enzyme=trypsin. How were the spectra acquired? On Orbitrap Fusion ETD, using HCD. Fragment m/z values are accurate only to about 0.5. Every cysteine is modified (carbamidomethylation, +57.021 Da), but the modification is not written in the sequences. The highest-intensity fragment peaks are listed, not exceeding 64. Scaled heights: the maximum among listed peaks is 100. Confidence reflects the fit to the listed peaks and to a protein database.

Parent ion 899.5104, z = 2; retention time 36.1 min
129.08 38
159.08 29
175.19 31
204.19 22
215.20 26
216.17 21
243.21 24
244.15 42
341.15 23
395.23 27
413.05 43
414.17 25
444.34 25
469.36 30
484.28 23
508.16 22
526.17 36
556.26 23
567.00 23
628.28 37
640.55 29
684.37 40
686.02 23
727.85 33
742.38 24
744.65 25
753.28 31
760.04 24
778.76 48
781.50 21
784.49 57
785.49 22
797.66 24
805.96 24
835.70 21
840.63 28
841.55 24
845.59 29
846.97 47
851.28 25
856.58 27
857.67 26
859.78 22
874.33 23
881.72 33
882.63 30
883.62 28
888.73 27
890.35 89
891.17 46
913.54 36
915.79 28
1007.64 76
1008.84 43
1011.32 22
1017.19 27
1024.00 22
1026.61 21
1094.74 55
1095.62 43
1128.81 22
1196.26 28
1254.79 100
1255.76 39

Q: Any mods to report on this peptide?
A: No modification to report.

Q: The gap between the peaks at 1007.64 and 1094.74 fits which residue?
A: Measured gap 87.10 versus residue mass 87.03: a match to serine (S).

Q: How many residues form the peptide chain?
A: Its length is 16 residues.

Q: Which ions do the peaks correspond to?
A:
  244.15 y2 +PK
  469.36 y4 +PK
  684.37 y6 +SK
  797.66 y7 +I
  1007.64 y9 +PI
  1094.74 y10 +S
  1254.79 y11 +C
  628.28 y11++
  727.85 y13++ +SI
  778.76 y14++ +T
  243.21 b2 +EL
  129.08 y1-H2O
  215.20 a2
  890.35 precursor-H2O++
  1008.84 y9 iso1
  1095.62 y10 iso1
  1255.76 y11 iso1

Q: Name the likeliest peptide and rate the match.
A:
1. ELTSICSPIISKPKPK (99%)

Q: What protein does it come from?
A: Heat shock 70 kDa protein 4 (Hspa4, Q61316), residues 775 to 790.

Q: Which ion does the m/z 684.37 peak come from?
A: m/z: 684.37 | Ion: y6 | Description: the last 6 residues (SKPKPK), charge 1+